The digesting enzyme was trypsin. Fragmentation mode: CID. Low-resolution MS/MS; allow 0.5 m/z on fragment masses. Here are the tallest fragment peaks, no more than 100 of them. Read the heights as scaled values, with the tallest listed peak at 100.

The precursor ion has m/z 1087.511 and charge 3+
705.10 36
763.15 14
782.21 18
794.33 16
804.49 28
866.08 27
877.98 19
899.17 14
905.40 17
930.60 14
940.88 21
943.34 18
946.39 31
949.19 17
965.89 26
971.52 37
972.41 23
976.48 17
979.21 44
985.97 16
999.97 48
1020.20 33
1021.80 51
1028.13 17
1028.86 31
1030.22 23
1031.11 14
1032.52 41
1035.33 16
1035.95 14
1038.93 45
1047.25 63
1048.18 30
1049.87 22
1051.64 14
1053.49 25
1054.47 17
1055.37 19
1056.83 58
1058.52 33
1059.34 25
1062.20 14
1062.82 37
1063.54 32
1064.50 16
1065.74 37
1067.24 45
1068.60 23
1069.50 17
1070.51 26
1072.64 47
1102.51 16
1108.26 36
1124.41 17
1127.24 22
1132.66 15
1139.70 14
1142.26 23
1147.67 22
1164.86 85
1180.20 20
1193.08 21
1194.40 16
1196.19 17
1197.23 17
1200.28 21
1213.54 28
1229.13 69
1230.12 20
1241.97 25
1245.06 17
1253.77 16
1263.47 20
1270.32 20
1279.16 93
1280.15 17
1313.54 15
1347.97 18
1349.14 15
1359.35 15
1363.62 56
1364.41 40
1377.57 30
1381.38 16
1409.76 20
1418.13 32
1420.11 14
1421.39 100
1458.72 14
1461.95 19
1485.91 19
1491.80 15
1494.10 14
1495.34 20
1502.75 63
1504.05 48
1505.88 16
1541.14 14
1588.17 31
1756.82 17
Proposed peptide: AGQYDGLVELATIC(+57.02)ALC(+57.02)NDSSLDFNETKGV
How sure: medium
Marked peaks: 782.21: b15 2+; 794.33: y7; 804.49: b8; 1021.80: y18 2+; 1072.64: y19 2+; 1108.26: y20 2+; 1164.86: y21 2+; 1229.13: y22 2+; 1363.62: y25 2+; 1421.39: y26 2+; 1491.80: b14; 1502.75: y27 2+